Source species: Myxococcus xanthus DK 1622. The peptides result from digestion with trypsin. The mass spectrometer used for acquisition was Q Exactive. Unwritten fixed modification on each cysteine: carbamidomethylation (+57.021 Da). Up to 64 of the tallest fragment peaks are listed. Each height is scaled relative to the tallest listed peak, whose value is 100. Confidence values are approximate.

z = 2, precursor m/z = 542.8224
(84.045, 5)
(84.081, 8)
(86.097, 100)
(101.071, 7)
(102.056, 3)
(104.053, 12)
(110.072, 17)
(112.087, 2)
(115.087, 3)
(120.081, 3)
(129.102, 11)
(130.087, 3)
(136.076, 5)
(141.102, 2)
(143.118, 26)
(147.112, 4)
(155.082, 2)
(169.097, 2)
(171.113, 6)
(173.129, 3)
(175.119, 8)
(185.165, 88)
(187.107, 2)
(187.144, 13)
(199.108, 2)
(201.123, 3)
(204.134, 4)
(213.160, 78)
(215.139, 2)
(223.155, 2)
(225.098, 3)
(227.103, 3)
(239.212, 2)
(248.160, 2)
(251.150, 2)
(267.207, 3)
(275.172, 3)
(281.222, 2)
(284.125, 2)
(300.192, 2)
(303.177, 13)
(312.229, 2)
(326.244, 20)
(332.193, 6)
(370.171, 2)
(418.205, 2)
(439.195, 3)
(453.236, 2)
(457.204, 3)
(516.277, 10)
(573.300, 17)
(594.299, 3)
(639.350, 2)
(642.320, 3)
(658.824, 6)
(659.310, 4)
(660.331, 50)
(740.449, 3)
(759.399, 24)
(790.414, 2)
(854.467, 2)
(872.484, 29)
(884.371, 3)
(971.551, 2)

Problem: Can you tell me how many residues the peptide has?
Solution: 12 residues long.

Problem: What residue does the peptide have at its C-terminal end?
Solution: K = lysine.

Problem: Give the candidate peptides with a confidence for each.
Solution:
  IVLVSGPSGAGK	almost certain, 99%

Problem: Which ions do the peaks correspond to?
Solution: 86.10 is L/I immonium, 185.17 is a2, 213.16 is b2, 660.33 is y8, 872.48 is y10, 759.40 is y9, 326.24 is b3, 573.30 is y7, 129.10 is y1-H2O, 516.28 is y6, 84.08 is K-NH3 immonium, 332.19 is y4, 147.11 is y1, 204.13 is y2, 275.17 is y3, 642.32 is y8-H2O, 130.09 is y1-NH3, 155.08 is internal-GP, 854.47 is y10-H2O, 312.23 is internal-VLV, 971.55 is y11, 300.19 is internal-LVS, 370.17 is internal-PSGAG, 187.11 is y2-NH3

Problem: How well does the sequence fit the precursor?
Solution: The m/z should be 542.8217 in theory, so the error is +1.3 ppm.

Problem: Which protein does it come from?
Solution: Shikimate kinase (MXAN_2219, Q1DA83), residues 6 to 17.

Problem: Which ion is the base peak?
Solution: The peak at m/z 86.097 belongs to L/I immonium, i.e. the immonium ion of leucine or isoleucine.

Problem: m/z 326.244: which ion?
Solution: The peak at m/z 326.244 is assigned to b3, which represents the first 3 residues (IVL), charge 1+.